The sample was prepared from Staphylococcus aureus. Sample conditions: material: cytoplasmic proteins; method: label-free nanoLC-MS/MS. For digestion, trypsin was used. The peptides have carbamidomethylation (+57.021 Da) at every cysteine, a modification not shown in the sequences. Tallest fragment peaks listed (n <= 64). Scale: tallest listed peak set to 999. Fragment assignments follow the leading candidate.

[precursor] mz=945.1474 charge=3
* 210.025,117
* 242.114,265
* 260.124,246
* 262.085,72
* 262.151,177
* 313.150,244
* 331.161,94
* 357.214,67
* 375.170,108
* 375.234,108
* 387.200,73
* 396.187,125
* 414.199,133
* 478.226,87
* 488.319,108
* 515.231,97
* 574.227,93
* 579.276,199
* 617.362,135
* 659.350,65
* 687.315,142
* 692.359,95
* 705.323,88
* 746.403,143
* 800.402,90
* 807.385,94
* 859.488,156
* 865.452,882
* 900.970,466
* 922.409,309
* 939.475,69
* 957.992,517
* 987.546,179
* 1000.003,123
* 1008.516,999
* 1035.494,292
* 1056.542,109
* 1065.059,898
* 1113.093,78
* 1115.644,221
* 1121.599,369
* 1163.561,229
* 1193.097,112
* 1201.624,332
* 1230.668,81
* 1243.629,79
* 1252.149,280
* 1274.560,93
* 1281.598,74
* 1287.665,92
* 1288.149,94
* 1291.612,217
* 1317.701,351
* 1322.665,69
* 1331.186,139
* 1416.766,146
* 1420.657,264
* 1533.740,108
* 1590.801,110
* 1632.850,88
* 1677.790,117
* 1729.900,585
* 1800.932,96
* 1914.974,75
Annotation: y3 +SLR 375.234 | y4 +L 488.319 | y5 +E 617.362 | y6 +E 746.403 | y7 +L 859.488 | y8 +Q 987.546 | y9 +K 1115.644 | y10 +D 1230.668 | y11 +S 1317.701 | y11 2+ 659.350 | y12 +V 1416.766 | y14 +SE 1632.850 | y15 +P 1729.900 | y15 2+ 865.452 | y16 +A 1800.932 | y16 2+ 900.970 | y17 +N 1914.974 | y17 2+ 957.992 | y18 2+ +T 1008.516 | y19 2+ +L 1065.059 | y20 2+ +L 1121.599 | y21 2+ +C 1201.624 | y22 2+ +T 1252.149 | y23 2+ +A 1287.665 | b3 +TAS 260.124 | b4 +A 331.161 | b7 +TCL 705.323 | y18-NH3 2+ 1000.003 | y19-NH3 2+ 1056.542 | y20-NH3 2+ 1113.093 | y21-NH3 2+ 1193.097 | y22-NH3 2+ 1243.629 | y24-NH3 2+ 1322.665 | b3-H2O 242.114 | b4-H2O 313.150 | b5-H2O 414.199 | b6-H2O 574.227 | b7-H2O 687.315 | b8-H2O 800.402 | p-NH3 3+ 939.475 | int(TC) 262.085 | int(TCL) 375.170
Match: TASATCLLTNAPSEVSDKQLEELSLR
Estimated probability: 0.99
Mods: only the fixed ones; Elemental formula: C118H201N33O45S; Monoisotopic mass: 2832.4175 Da; Precursor error: +1.0 ppm; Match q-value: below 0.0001; Protein: Aspartate--tRNA ligase (aspS, A0AAW4Y9A9); Protein's organism: Staphylococcus aureus; Precursor neutral mass: 2832.420 Da; Order taken from the database: T1-S3, S13-E14, S24-R26